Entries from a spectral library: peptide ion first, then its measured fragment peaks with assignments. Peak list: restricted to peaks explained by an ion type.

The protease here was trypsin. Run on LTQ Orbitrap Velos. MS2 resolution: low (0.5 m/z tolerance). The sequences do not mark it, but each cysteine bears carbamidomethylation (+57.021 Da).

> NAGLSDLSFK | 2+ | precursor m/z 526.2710
158.16,6.5 (a2); 186.07,20.2 (b2);
243.10,24.4 (b3); 328.22,8.6 (a4);
356.25,45.0 (b4); 357.30,8.5 (b4 isotope);
381.29,9.9 (y3); 443.32,10.7 (b5);
469.55,13.0 (y9^2); 494.38,7.7 (y4);
517.16,58.8 (parent-H2O^2); 609.39,12.0 (y5);
696.41,100.0 (y6); 697.43,36.4 (y6 isotope);
809.46,20.1 (y7); 810.51,9.4 (y7 isotope);
866.48,81.0 (y8); 867.47,40.9 (y8 isotope)
Est. probability: 0.99